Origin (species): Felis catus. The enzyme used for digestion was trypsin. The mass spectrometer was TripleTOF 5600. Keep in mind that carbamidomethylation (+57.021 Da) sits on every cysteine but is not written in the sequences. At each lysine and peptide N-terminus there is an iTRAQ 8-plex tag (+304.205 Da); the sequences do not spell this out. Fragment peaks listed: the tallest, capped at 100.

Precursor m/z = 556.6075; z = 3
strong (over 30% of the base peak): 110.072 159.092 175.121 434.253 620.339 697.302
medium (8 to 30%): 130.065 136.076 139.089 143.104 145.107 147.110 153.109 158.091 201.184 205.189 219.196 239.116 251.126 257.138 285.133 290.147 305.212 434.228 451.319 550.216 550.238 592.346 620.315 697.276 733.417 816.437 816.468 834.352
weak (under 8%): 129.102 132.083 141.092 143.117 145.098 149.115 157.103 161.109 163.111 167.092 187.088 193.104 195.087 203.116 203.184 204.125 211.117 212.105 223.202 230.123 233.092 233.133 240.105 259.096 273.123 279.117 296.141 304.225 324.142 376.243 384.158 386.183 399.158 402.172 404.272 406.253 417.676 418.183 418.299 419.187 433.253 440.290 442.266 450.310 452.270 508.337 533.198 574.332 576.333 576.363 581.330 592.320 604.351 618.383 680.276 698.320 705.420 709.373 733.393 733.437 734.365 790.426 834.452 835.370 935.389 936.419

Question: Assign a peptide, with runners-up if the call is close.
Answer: EWLTHFMEDR
Match probability: 0.99

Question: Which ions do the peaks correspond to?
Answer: 110.072 is immonium H, 158.091 is y1-NH3, 159.092 is immonium W, 175.121 is y1, 257.138 is internal HF-CO, 273.123 is y2-NH3, 279.117 is internal FM, 285.133 is internal HF, 290.147 is y2, 305.212 is tag ion, 386.183 is internal THF, 406.253 is a1, 417.676 is y6++, 419.187 is y3, 434.253 is b1, 533.198 is y4-NH3, 550.238 is y4, 592.346 is a2, 620.339 is b2, 680.276 is y5-NH3, 697.302 is y5, 705.420 is a3, 733.417 is b3, 816.468 is b4-H2O, 834.352 is y6, 834.452 is b4, 935.389 is y7

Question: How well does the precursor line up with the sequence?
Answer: We calculate m/z 556.6100, so the error is -4.4 ppm.